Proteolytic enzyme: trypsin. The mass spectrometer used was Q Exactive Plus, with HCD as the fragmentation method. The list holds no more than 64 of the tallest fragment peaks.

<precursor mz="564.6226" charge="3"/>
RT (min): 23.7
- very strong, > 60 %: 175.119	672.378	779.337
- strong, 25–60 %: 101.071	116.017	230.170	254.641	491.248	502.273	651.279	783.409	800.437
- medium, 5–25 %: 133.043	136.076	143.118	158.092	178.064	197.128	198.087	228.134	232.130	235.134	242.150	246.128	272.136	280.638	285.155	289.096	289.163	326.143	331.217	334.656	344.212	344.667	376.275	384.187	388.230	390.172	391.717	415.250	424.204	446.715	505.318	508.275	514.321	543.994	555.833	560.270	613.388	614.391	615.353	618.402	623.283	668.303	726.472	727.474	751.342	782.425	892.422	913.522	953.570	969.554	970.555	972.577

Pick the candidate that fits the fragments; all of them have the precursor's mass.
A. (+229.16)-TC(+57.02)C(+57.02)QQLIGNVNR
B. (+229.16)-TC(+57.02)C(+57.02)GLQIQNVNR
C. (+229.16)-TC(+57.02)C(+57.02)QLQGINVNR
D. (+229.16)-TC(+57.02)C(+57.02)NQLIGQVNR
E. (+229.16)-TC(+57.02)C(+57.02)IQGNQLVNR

Chosen: C ((+229.16)-TC(+57.02)C(+57.02)QLQGINVNR). Matched b and y ions per candidate: 10 for A, 7 for B, 13 for C, 6 for D and 8 for E.

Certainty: 0.99
Peak assignments: 175.119 y1 +R, 289.163 y2 +N, 388.230 y3 +V, 502.273 y4 +N, 615.353 y5 +I, 672.378 y6 +G, 800.437 y7 +Q, 913.522 y8 +L, 331.217 b1 +(+229.16)-T, 491.248 b2 +C(+57.02), 651.279 b3 +C(+57.02), 779.337 b4 +Q, 892.422 b5 +L, 158.092 y1-NH3, 272.136 y2-NH3, 783.409 y7-NH3, 623.283 a3, 751.342 a4, 228.134 IN internal, 242.150 QL internal, 285.155 GIN internal, 289.096 C(+57.02)Q internal, 101.071 Imm-Q, 133.043 Imm-C(cam), 230.170 intact tag